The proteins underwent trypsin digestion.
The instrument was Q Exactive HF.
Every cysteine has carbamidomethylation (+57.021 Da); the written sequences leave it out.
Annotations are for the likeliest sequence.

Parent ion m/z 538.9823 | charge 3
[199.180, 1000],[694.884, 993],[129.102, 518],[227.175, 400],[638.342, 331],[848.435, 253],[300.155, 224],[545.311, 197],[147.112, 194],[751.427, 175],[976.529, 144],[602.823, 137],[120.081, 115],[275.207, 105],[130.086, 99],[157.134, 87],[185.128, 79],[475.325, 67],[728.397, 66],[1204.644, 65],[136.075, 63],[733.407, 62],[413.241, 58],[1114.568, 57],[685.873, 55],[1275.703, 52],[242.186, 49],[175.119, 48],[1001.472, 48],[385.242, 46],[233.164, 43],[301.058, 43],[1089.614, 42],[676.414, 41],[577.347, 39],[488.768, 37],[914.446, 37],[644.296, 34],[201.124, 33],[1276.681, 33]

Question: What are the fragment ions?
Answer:
147.112	y1
275.207	y2
475.325	y4
733.407	y6
848.435	y7
976.529	y8
488.768	y8(2+)
1089.614	y9
545.311	y9(2+)
1204.644	y10
602.823	y10(2+)
638.342	y11(2+)
694.884	y12(2+)
751.427	y13(2+)
227.175	b2
129.102	y1-H2O
130.086	y1-NH3
685.873	y12-H2O(2+)
199.180	a2
157.134	internal IA-CO
185.128	internal IA
201.124	internal SL
242.186	internal LK
300.155	internal IAD
413.241	internal IIAD

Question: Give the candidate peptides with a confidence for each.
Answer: IIIADLKDEESLKK
Match confidence: 99%